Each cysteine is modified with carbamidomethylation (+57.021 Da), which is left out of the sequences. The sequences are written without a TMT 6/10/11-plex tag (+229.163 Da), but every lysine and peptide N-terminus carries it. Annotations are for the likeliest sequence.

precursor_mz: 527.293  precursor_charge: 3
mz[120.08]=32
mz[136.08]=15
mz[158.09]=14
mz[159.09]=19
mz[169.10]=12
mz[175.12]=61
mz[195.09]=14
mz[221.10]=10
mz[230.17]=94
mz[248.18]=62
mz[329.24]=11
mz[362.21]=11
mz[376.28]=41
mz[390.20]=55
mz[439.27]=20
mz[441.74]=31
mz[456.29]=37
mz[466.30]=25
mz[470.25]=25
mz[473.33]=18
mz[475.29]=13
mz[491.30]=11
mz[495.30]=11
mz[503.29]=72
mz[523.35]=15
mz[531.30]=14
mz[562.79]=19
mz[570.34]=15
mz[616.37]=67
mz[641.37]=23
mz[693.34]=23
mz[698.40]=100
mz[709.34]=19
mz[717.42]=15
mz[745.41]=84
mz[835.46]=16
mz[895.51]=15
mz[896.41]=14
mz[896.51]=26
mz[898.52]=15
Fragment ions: 175.12: y1, 456.29: y4, 570.34: y5, 641.37: y6, 698.40: y7, 835.46: y8, 390.20: b1, 503.29: b2, 616.37: b3, 745.41: b4, 441.74: b5++, 470.25: b6++, 562.79: b8++, 158.09: y1-NH3, 439.27: y4-NH3, 362.21: a1, 475.29: a2, 717.42: a4, 169.10: internal PA, 195.09: internal HG, 230.17: cleaved tag
Candidate sequences: {"CLLEHGANPALR": 0.99}
Mods: only the fixed ones
Share of listed intensity explained: 67%
Protein match: CAP-Gly domain-containing linker protein 3 (Clip3, B9EHT4)
Taxon: Mus musculus

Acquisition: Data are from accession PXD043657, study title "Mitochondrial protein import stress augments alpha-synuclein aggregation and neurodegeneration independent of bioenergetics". Species sampled: Mus musculus. The sample: material: spinal cord, Triton X-100 insoluble fraction; extract: 0.5% Triton X-100 insoluble fraction. The protease used was trypsin. The spectra were recorded on Orbitrap Fusion Lumos.